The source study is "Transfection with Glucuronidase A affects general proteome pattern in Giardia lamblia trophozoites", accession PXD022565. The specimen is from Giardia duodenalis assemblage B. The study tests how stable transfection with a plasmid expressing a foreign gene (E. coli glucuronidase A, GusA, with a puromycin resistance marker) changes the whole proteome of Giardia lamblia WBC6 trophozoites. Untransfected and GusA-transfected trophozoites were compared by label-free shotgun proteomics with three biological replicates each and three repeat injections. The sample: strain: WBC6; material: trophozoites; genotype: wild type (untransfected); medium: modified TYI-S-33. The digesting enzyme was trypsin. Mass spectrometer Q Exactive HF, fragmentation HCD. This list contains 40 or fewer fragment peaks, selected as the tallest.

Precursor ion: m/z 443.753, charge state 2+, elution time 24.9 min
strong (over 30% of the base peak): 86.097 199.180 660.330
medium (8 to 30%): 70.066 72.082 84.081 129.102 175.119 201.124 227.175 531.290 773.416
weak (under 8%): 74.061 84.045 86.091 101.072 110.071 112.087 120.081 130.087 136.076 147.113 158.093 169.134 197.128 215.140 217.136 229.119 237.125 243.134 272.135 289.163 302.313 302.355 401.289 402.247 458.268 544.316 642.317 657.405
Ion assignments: {"y1 +R": 175.119, "y2 +N": 289.163, "y3 +L": 402.247, "y4 +E": 531.290, "y5 +E": 660.330, "y6 +L": 773.416, "b2 +LL": 227.175, "y1-NH3": 158.093, "y2-NH3": 272.135, "y5-H2O": 642.317, "a2": 199.180, "LE-CO internal": 215.140, "LE internal": 243.134, "E-H2O immonium": 84.045, "L/I immonium": 86.097, "R-NH3 immonium": 112.087}
Plausible peptides:
  LLEELNR [0.99]
Mods: none; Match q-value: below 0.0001